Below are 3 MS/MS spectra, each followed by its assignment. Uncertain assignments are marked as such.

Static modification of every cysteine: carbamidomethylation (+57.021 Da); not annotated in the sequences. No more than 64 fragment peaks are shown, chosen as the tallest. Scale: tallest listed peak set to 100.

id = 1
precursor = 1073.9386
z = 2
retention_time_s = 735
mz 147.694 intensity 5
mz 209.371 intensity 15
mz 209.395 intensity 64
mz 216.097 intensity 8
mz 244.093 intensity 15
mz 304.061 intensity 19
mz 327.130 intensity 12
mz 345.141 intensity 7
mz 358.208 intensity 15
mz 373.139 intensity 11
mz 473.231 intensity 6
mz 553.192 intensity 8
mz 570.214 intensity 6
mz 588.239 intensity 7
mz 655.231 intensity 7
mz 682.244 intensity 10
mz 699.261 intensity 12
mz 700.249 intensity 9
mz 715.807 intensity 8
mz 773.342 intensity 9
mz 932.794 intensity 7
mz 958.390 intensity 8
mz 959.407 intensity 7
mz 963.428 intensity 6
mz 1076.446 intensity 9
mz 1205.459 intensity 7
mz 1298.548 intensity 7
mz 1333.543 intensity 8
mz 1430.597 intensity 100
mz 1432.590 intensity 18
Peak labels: 216.097 -> a2 | 244.093 -> b2 | 327.130 -> internal DPN | 345.141 -> a3 | 358.208 -> y3 | 373.139 -> b3 | 473.231 -> y4 | 570.214 -> b5-H2O | 699.261 -> b6-H2O | 700.249 -> b6-NH3 | 715.807 -> y14²⁺ | 773.342 -> y7 | 1076.446 -> y10 | 1333.543 -> y13 | 1430.597 -> y14
Leading candidate: NEENTEPGAESSENADDPNK [90%]
Formula: C83H127N25O42 | Error: +2.6 ppm | Residues the ladder does not order: N1-E2, N4-E6, G8-E10, S11-E13, N14-D16, P18-K20

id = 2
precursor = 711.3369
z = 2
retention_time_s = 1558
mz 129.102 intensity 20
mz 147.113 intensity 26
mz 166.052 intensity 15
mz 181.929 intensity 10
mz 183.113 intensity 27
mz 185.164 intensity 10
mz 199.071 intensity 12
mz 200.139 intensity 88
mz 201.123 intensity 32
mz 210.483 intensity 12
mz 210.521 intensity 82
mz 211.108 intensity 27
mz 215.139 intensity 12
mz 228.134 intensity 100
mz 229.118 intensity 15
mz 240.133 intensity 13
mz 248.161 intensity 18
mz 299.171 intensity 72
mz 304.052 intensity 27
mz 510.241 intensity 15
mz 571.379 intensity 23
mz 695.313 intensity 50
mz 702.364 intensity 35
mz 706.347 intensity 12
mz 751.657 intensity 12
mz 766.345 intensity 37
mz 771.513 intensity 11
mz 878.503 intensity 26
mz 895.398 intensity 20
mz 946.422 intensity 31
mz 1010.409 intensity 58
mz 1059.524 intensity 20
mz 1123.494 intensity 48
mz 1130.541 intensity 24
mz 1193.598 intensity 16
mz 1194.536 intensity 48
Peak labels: 166.052 -> y1 | 200.139 -> a2 | 201.123 -> internal LD-CO | 211.108 -> b2-NH3 | 228.134 -> b2 | 229.118 -> internal LD | 299.171 -> b3 | 510.241 -> y4 | 695.313 -> y6 | 766.345 -> y7 | 895.398 -> y8 | 946.422 -> y9-CH4SO | 1010.409 -> y9 | 1123.494 -> y10 | 1130.541 -> y11-CH4SO | 1194.536 -> y11
Leading candidate: NLALDEAGQRSTM(ox) [99%]
Formula: C56H96N18O23S | Error: -1.7 ppm | Residues the ladder does not order: N1-L2, G8-Q9, R10-T12

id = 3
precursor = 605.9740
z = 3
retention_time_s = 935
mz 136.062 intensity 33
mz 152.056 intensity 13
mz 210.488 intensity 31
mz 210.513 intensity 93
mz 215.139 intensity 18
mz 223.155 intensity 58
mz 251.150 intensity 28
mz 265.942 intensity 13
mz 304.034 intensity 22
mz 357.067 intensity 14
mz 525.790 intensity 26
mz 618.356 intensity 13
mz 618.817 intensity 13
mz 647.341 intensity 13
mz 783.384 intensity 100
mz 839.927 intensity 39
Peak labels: 223.155 -> a2 | 251.150 -> b2 | 525.790 -> y8²⁺ | 618.817 -> y10²⁺ | 783.384 -> y13²⁺ | 839.927 -> y14²⁺
Leading candidate: HIAEEADRKYEEVAR [80%]

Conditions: The protease here was trypsin. MS/MS acquired on Q Exactive HF.